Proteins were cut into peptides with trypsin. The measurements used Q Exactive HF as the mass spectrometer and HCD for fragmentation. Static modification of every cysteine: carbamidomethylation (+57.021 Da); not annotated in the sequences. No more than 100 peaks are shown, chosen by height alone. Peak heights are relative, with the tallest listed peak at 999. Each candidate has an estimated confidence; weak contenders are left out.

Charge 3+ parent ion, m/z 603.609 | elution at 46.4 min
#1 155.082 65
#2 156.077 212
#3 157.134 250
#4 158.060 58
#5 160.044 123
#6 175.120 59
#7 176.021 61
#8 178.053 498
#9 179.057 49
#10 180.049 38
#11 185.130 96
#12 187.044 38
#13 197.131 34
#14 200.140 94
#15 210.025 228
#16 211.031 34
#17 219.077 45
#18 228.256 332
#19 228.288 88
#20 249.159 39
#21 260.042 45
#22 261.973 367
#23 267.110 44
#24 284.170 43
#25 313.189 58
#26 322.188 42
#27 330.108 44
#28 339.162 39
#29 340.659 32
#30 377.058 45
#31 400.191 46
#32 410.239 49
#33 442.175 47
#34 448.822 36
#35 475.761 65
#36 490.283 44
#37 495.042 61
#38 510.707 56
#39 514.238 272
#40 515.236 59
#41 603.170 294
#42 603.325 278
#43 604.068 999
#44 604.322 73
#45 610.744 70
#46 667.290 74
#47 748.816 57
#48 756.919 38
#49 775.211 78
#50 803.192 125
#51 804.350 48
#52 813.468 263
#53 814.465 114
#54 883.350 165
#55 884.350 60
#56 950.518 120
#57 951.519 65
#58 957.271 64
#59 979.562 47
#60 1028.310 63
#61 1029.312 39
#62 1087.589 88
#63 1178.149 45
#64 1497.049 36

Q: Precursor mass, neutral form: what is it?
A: Neutral mass: 1807.805 Da; formula: (m/z − 1.00728) × 3.

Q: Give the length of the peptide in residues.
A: 15 residues.

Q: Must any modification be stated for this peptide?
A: No.

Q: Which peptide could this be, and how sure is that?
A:
  ALQYIAEHPEENEEH (prob. 99%)

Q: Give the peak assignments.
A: 156.077 (y1) | 157.134 (a2) | 185.130 (b2) | 267.110 (y2-18) | 313.189 (b3) | 442.175 (y7^2+) | 510.707 (y8^2+) | 610.744 (y10^2+) | 667.290 (y11^2+) | 748.816 (y12^2+) | 804.350 (y13-17^2+) | 883.350 (y7) | 884.350 (y7 iso1)